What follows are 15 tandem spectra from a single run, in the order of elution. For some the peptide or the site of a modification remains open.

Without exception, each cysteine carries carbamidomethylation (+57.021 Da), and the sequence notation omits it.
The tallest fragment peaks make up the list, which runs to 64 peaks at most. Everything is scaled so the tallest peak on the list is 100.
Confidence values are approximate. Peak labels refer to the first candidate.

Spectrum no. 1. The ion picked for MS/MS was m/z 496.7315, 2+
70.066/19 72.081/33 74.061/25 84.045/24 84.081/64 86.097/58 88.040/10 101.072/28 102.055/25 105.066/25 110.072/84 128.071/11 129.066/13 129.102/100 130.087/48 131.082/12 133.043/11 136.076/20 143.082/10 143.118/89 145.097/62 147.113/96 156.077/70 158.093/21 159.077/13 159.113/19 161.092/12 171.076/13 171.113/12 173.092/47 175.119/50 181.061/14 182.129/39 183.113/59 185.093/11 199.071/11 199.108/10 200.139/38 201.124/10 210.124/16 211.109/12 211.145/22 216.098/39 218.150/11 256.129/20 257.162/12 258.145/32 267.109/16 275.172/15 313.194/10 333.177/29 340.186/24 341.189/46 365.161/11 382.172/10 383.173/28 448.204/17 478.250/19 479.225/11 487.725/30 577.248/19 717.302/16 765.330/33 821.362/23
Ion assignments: 147.113 = y1 +K; 333.177 = y3 +GE; 448.204 = y4 +D; 577.248 = y5 +E; 765.330 = y7 +ST; 383.173 = y7++; 717.302 = b7; 129.102 = y1-H2O; 130.087 = y1-NH3; 258.145 = y2-H2O; 210.124 = b2-H2O; 211.109 = b2-NH3; 101.072 = a1; 200.139 = a2; 487.725 = p-H2O++; 72.081 = V immonium; 74.061 = T immonium; 84.045 = E-H2O immonium; 84.081 = K-NH3 immonium; 88.040 = D immonium; 102.055 = E immonium
Possible sequences:
1. QVSTEDGEK (confidence 99%)
Intensity explained: 39% | Bond coverage: 6 of 8

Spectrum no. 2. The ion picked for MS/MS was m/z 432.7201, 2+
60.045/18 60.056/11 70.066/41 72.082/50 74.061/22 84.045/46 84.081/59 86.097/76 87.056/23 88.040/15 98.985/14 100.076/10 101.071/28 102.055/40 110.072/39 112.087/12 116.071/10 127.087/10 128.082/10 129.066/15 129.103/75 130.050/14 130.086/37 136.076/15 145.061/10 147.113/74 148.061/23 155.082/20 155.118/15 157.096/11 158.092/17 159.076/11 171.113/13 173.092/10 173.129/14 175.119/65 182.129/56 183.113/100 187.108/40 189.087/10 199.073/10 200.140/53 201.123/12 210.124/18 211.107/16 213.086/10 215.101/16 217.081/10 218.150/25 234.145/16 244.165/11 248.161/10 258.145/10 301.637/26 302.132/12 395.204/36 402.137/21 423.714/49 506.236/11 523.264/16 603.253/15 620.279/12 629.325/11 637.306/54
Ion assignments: 175.119 = y1 +R; 395.204 = y3 +GY; 523.264 = y4 +Q; 637.306 = y5 +N; 158.092 = y1-NH3; 506.236 = y4-NH3; 620.279 = y5-NH3; 210.124 = b2-H2O; 211.107 = b2-NH3; 101.071 = a1; 200.140 = a2; 423.714 = p-H2O++; 72.082 = V immonium; 84.045 = Q-NH3 immonium; 87.056 = N immonium; 112.087 = R-NH3 immonium; 136.076 = Y immonium
Possible sequences:
1. QVNQGYR (confidence 99%)
Intensity explained: 31% | Bond coverage: 4 of 6

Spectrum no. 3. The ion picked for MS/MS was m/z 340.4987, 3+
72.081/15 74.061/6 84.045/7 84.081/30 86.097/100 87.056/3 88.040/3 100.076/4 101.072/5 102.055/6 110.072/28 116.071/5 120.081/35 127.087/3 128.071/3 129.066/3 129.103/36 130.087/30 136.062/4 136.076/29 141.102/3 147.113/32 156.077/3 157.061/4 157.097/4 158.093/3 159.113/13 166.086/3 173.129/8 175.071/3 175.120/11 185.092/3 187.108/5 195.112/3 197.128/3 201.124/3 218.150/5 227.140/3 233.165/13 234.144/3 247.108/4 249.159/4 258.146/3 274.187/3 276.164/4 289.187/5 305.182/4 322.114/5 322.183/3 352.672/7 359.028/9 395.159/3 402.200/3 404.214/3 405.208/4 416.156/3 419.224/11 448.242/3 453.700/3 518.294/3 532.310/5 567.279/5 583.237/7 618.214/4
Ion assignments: 147.113 = y1 +K; 74.061 = y1++; 218.150 = y2 +A; 289.187 = y3 +A; 404.214 = y4 +D; 567.279 = y5 +Y; 352.672 = y6++ +H; 453.700 = y8++ +SD; 201.124 = b2 +IS; 129.103 = y1-H2O; 130.087 = y1-NH3; 173.129 = a2; 416.156 = internal-DHY; 84.081 = K-NH3 immonium; 86.097 = L/I immonium; 88.040 = D immonium; 110.072 = H immonium; 136.076 = Y immonium
Possible sequences:
1. ISDHYDAAK (confidence 99%)
Intensity explained: 57% | Bond coverage: 8 of 8

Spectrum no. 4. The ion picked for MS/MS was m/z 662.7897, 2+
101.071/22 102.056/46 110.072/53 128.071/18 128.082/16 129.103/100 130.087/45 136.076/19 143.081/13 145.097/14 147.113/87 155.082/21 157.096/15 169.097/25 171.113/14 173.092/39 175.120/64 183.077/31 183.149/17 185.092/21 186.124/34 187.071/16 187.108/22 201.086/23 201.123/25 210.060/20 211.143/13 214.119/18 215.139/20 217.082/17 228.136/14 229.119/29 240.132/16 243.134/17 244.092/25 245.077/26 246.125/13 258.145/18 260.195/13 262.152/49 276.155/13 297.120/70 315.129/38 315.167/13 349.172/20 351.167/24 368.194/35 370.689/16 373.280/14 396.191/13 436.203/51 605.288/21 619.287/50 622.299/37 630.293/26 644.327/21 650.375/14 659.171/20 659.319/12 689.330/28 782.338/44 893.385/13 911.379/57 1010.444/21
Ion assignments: 147.113 = y1 +K; 349.172 = y3 +SD; 436.203 = y4 +S; 622.299 = y6 +SV; 782.338 = y7 +C; 911.379 = y8 +E; 1010.444 = y9 +V; 201.086 = b2 +EA; 315.129 = b3 +N; 129.103 = y1-H2O; 130.087 = y1-NH3; 183.077 = b2-H2O; 297.120 = b3-H2O; 396.191 = b4-H2O; 102.056 = a1; 173.092 = a2
Possible sequences:
1. EANVECSVSSDK (confidence 99%)
Intensity explained: 41% | Bond coverage: 8 of 11

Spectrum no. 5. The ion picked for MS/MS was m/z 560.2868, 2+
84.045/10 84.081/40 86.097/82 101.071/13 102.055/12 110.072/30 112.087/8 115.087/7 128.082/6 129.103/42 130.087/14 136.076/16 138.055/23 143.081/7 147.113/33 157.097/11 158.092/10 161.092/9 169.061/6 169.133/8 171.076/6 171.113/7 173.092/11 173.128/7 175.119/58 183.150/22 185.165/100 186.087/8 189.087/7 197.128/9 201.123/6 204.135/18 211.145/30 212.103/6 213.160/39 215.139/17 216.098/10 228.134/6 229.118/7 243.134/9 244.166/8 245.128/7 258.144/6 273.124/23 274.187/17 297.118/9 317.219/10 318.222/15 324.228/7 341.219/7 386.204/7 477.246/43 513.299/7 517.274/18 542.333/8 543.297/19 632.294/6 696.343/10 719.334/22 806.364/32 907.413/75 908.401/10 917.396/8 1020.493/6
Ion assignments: 175.119 = y1 +R; 274.187 = y2 +V; 517.274 = y4 +NE; 632.294 = y5 +D; 719.334 = y6 +S; 806.364 = y7 +S; 907.413 = y8 +T; 1020.493 = y9 +L; 213.160 = b2 +VL; 158.092 = y1-NH3; 386.204 = y3-NH3; 185.165 = a2; 161.092 = internal-TS-CO; 171.076 = internal-TS-H2O; 189.087 = internal-TS; 197.128 = internal-LT-H2O; 201.123 = internal-EV-CO; 215.139 = internal-LT; 229.118 = internal-EV; 84.045 = E-H2O immonium; 86.097 = L/I immonium; 102.055 = E immonium; 112.087 = R-NH3 immonium
Possible sequences:
1. VLTSSDNEVR (confidence 99%)
Intensity explained: 49% | Bond coverage: 8 of 9

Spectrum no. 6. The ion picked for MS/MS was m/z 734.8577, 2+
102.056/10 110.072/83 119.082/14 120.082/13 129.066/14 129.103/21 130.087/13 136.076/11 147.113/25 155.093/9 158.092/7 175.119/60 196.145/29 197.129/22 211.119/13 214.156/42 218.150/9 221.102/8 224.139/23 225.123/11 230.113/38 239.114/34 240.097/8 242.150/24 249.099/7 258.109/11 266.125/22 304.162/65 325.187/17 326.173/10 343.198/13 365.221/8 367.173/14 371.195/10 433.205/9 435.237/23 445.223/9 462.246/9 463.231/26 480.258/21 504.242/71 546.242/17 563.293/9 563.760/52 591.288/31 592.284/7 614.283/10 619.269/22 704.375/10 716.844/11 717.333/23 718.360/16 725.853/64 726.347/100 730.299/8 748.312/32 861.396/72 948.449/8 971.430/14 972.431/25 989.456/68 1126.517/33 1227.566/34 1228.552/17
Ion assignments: 175.119 = y1 +R; 304.162 = y2 +E; 433.205 = y3 +E; 504.242 = y4 +A; 619.269 = y5 +D; 748.312 = y6 +E; 861.396 = y7 +L; 989.456 = y8 +Q; 1126.517 = y9 +H; 563.760 = y9++; 1227.566 = y10 +T; 614.283 = y10++; 242.150 = b2 +QL; 343.198 = b3 +T; 480.258 = b4 +H; 158.092 = y1-NH3; 730.299 = y6-H2O; 972.431 = y8-NH3; 224.139 = b2-H2O; 225.123 = b2-NH3; 325.187 = b3-H2O; 326.173 = b3-NH3; 462.246 = b4-H2O; 463.231 = b4-NH3; 591.288 = b5-NH3; 704.375 = b6-NH3; 948.449 = b8-NH3; 214.156 = a2; 725.853 = p-H2O++; 726.347 = p-NH3++; 211.119 = internal-TH-CO; 221.102 = internal-TH-H2O; 239.114 = internal-TH; 266.125 = internal-HQ; 367.173 = internal-THQ; 371.195 = internal-QLE; 102.056 = E immonium; 110.072 = H immonium
Possible sequences:
1. QLTHQLEDAEER (confidence 99%)
Intensity explained: 75% | Bond coverage: 10 of 11

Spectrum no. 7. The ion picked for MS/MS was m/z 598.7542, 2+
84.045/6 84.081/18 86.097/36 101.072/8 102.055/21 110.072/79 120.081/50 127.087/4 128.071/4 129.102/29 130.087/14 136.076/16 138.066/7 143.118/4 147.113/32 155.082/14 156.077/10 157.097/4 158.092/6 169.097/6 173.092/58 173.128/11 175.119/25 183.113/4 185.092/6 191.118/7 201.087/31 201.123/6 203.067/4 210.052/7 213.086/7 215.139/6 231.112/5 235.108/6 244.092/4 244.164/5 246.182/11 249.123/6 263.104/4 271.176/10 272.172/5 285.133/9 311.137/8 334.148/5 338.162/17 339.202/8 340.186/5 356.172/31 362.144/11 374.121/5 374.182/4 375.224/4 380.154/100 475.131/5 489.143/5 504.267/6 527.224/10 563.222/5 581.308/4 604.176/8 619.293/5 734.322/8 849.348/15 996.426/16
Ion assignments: 147.113 = y1 +K; 246.182 = y2 +V; 375.224 = y3 +E; 504.267 = y4 +E; 619.293 = y5 +D; 734.322 = y6 +D; 849.348 = y7 +D; 996.426 = y8 +F; 201.087 = b2 +AE; 129.102 = y1-H2O; 130.087 = y1-NH3; 173.092 = a2; 374.121 = internal-DEE; 475.131 = internal-DDDE; 489.143 = internal-DDEE; 84.045 = E-H2O immonium; 84.081 = K-NH3 immonium; 102.055 = E immonium; 120.081 = F immonium
Possible sequences:
1. AEFDDDEEVK (confidence 99%)
Intensity explained: 38% | Bond coverage: 8 of 9

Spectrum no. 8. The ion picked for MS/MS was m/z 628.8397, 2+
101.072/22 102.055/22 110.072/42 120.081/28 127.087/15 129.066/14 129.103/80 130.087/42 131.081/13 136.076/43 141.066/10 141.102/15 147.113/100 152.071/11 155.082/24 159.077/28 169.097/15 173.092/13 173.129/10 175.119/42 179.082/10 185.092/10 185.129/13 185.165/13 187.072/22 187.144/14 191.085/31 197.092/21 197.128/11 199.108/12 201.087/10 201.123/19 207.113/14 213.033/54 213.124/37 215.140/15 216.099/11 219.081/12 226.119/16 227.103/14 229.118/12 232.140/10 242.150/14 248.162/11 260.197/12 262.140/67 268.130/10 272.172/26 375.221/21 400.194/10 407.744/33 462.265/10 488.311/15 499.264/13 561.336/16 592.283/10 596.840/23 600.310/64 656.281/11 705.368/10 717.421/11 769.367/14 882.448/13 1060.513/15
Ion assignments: 147.113 = y1 +K; 262.140 = y2 +D; 375.221 = y3 +I; 488.311 = y4 +L; 219.081 = b2 +M(+15.99)A; 656.281 = b6; 769.367 = b7 +I; 882.448 = b8 +L; 129.103 = y1-H2O; 130.087 = y1-NH3; 155.082 = b2-CH4SO; 592.283 = b6-CH4SO; 705.368 = b7-CH4SO; 191.085 = a2; 596.840 = p-CH4SO++; 110.072 = H immonium
Possible sequences:
1. M(+15.99)ANSHVILIDK (confidence 99%)
Intensity explained: 37% | Bond coverage: 6 of 10

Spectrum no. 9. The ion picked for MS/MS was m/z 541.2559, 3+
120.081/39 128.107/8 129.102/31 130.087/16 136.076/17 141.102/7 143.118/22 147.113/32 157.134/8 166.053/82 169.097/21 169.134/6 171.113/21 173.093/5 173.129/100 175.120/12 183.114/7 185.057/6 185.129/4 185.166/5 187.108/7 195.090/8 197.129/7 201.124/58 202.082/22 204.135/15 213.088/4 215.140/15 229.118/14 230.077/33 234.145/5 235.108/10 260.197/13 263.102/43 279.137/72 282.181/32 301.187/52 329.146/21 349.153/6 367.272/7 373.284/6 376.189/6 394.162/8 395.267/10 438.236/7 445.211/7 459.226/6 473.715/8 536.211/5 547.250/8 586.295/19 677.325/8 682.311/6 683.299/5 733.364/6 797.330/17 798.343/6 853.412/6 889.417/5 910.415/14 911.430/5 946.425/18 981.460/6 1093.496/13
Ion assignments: 147.113 = y1 +K; 677.325 = y5; 889.417 = y7 +PD; 445.211 = y7++; 946.425 = y8 +G; 473.715 = y8++; 1093.496 = y9 +F; 547.250 = y9++; 201.124 = b2 +TV; 733.364 = b7; 129.102 = y1-H2O; 130.087 = y1-NH3; 183.114 = b2-H2O; 173.129 = a2; 329.146 = internal-VND; 394.162 = internal-EYT; 120.081 = F immonium; 136.076 = Y immonium
Possible sequences:
1. TVNDVFGPDHEYTK (confidence 90%)
Intensity explained: 37% | Bond coverage: 6 of 13
Likely also present: VAIDEDGFSK, 2+, precursor 540.77. Ions: 171.113 = b2; 234.145 = y2; 438.236 = y4; 797.330 = y7; 910.415 = y8; 981.460 = y9

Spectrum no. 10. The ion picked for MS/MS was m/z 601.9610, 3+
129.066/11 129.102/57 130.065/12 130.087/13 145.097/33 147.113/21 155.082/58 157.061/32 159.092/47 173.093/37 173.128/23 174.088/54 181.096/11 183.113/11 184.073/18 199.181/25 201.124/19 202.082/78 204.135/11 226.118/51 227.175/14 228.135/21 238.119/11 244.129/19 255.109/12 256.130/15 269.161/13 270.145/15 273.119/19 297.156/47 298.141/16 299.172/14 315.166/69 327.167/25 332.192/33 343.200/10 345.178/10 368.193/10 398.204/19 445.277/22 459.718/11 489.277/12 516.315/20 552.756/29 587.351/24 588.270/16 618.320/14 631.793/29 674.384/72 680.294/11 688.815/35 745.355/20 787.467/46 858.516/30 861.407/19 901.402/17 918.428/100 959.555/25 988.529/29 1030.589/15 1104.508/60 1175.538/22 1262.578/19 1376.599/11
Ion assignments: 147.113 = y1 +K; 204.135 = y2 +G; 489.277 = y4 +RE; 618.320 = y5 +E; 861.407 = y7 +NE; 918.428 = y8 +G; 459.718 = y8++; 1104.508 = y9 +W; 552.756 = y9++; 1175.538 = y10 +A; 588.270 = y10++; 1262.578 = y11 +S; 631.793 = y11++; 688.815 = y12++ +N; 745.355 = y13++ +I; 202.082 = b2 +NS; 315.166 = b3 +L; 129.102 = y1-H2O; 130.087 = y1-NH3; 901.402 = y8-NH3; 680.294 = y12-NH3++; 184.073 = b2-H2O; 297.156 = b3-H2O; 298.141 = b3-NH3; 174.088 = a2; 173.128 = internal-SL-CO; 183.113 = internal-SL-H2O; 199.181 = internal-LI-CO; 201.124 = internal-SL; 227.175 = internal-LI; 228.135 = internal-IN; 255.109 = internal-NSA-H2O; 273.119 = internal-NSA; 159.092 = W immonium
Possible sequences:
1. NSLINSAWGNEEREGK (confidence 99%)
Intensity explained: 57% | Bond coverage: 12 of 15

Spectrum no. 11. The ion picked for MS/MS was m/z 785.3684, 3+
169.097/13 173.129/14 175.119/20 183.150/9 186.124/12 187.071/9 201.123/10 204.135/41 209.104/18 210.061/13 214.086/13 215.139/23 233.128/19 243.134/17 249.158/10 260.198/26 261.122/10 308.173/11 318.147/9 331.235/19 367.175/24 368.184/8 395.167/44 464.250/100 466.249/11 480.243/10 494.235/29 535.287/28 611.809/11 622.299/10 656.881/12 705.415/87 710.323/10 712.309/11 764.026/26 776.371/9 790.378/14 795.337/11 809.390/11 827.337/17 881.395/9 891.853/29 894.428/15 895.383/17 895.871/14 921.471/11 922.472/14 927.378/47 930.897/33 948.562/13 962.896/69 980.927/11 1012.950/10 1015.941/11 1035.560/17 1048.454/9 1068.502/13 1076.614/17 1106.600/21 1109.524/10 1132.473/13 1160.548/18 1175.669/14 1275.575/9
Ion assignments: 260.198 = y2 +IK; 331.235 = y3 +A; 466.249 = y9++; 611.809 = y12++ +GPH; 1132.473 = b8; 712.309 = b11++ +GPH; 827.337 = b13++ +DD; 891.853 = b14++ +E; 927.378 = b15++ +A; 962.896 = b16++ +A; 776.371 = b6-CH4SO
Possible sequences:
1. YRMEM(+15.99)LYEGPHDDEAAVAIK (confidence 55%)
2. YRM(+15.99)EMLYEGPHDDEAAVAIK (confidence 35%)
The doubt is over which residue is modified.
Likely also present: ADAHVQSVLLAPYGK, 2+, precursor 784.93. Ions: 187.071 = b2; 204.135 = y2; 395.167 = b4; 464.250 = y4; 494.235 = b5; 535.287 = y5; 622.299 = b6

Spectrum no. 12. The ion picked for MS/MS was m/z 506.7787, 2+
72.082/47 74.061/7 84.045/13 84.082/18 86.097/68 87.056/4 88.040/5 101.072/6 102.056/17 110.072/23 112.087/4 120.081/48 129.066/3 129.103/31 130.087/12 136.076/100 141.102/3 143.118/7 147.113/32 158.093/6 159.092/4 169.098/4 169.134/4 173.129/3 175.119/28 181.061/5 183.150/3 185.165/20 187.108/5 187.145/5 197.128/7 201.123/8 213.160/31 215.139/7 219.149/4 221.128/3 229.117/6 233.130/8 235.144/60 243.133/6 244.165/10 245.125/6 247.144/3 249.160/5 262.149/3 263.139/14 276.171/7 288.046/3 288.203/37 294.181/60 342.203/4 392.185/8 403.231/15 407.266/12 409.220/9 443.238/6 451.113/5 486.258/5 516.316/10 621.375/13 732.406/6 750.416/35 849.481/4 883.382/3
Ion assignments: 175.119 = y1 +R; 262.149 = y2 +S; 409.220 = y3 +F; 621.375 = y5 +IV; 750.416 = y6 +E; 849.481 = y7 +V; 263.139 = b2 +YV; 392.185 = b3 +E; 158.093 = y1-NH3; 732.406 = y6-H2O; 245.125 = b2-H2O; 235.144 = a2; 185.165 = internal-IV-CO; 201.123 = internal-VE-CO; 213.160 = internal-IV; 215.139 = internal-EI-CO; 219.149 = internal-VF-CO; 229.117 = internal-VE; 243.133 = internal-EI; 247.144 = internal-VF; 342.203 = internal-VEI; 72.082 = V immonium; 84.045 = E-H2O immonium; 86.097 = L/I immonium; 102.056 = E immonium; 112.087 = R-NH3 immonium; 120.081 = F immonium; 136.076 = Y immonium
Possible sequences:
1. YVEIVFSR (confidence 99%)
Intensity explained: 60% | Bond coverage: 6 of 7

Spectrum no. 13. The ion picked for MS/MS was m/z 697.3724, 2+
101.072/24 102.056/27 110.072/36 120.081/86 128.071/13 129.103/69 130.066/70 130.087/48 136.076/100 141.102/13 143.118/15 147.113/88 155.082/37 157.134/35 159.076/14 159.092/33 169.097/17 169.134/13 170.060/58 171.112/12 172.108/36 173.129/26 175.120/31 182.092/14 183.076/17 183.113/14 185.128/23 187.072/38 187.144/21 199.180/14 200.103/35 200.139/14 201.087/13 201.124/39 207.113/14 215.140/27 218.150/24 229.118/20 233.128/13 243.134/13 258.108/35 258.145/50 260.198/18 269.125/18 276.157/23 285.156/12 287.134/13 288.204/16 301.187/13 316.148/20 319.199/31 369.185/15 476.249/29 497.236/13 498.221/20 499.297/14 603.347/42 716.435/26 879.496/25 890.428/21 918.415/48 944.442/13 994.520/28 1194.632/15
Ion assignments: 147.113 = y1 +K; 218.150 = y2 +A; 319.199 = y3 +T; 603.347 = y6 +GNI; 716.435 = y7 +L; 879.496 = y8 +Y; 994.520 = y9 +D; 1194.632 = y11 +SL; 200.103 = b2 +QA; 287.134 = b3 +S; 129.103 = y1-H2O; 130.087 = y1-NH3; 200.139 = y2-H2O; 201.124 = y2-NH3; 301.187 = y3-H2O; 182.092 = b2-H2O; 183.076 = b2-NH3; 269.125 = b3-H2O; 497.236 = b5-H2O; 498.221 = b5-NH3; 944.442 = b9-H2O; 101.072 = a1; 172.108 = a2; 285.156 = internal-LGN; 316.148 = internal-SLD; 136.076 = Y immonium
Possible sequences:
1. QASLDYLGNITAK (confidence 99%)
Intensity explained: 44% | Bond coverage: 9 of 12

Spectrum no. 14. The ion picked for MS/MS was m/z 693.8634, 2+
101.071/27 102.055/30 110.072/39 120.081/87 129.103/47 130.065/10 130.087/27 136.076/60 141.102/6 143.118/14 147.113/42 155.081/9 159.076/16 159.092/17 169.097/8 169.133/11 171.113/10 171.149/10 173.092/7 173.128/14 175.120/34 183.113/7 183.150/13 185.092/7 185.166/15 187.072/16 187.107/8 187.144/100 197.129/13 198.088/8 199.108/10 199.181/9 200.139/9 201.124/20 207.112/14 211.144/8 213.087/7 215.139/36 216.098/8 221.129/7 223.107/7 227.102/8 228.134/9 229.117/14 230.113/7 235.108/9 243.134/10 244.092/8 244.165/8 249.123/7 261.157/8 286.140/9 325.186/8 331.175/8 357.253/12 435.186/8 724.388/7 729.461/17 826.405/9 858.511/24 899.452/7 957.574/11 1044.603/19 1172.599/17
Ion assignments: 147.113 = y1 +K; 724.388 = y6; 1172.599 = y10; 215.139 = b2 +TI; 129.103 = y1-H2O; 130.087 = y1-NH3; 197.129 = b2-H2O; 187.144 = a2; 244.165 = a3; 102.055 = E immonium; 120.081 = F immonium; 136.076 = Y immonium
Possible sequences:
1. TIGEYVSTEFLK (confidence 90%)
Intensity explained: 43% | Bond coverage: 3 of 11

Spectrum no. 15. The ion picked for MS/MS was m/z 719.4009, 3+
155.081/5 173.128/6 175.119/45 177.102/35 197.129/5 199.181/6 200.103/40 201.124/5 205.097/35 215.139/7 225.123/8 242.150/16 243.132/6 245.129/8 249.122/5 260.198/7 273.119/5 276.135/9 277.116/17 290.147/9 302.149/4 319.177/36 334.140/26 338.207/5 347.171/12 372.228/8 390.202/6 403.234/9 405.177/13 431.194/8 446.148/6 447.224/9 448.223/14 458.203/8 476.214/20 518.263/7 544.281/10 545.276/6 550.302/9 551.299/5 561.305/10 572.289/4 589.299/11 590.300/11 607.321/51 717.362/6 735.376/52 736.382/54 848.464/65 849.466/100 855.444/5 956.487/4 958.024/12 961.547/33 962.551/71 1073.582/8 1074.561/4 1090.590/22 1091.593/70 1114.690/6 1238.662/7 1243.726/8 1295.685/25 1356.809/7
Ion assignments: 260.198 = y2 +LK; 1114.690 = y9; 1243.726 = y10 +E; 1356.809 = y11 +L; 958.024 = y16++; 242.150 = b2 +IQ; 225.123 = b2-NH3
Possible sequences:
1. IQTDNDLLETLIREEILK (confidence 90%)
Intensity explained: 6% | Bond coverage: 5 of 17

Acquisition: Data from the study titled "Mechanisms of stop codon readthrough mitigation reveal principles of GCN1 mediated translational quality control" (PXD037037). The study's record names Caenorhabditis elegans and Homo sapiens. Digestion enzyme: trypsin. Fragmentation by HCD; spectra measured on Q Exactive HF.